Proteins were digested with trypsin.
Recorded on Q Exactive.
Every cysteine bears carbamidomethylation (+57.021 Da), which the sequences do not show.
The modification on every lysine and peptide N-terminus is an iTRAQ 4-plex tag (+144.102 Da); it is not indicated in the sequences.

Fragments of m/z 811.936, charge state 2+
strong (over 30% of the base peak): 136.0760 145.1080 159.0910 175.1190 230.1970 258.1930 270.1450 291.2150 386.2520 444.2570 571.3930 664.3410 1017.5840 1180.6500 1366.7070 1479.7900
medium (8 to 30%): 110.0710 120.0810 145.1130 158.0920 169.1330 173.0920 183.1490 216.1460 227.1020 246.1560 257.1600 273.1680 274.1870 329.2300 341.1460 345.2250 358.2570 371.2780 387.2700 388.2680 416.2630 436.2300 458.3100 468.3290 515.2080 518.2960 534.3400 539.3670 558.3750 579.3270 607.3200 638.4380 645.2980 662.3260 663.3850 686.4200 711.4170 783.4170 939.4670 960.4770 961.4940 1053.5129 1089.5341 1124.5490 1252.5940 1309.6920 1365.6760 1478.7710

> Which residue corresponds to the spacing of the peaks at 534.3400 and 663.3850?
Delta = 129.0450; match: glutamate (E) (residue mass 129.0426).

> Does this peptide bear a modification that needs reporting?
No reportable modification.

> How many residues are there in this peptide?
Length: 12 residues.

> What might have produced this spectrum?
LLYEANLPENFR
Match confidence: 0.99

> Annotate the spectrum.
120.0810,imm. F
136.0760,imm. Y
145.1080,intact tag
158.0920,y1-NH3
175.1190,y1
230.1970,a1
258.1930,b1
341.1460,int PEN
371.2780,b2
436.2300,y3
534.3400,b3
645.2980,y5-NH3
662.3260,y5
663.3850,b4
1089.5341,y9
1252.5940,y10
1365.6760,y11

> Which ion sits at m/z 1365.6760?
m/z 1365.6760 is identified as y11, representing the last 11 residues (LYEANLPENFR), charge 1+.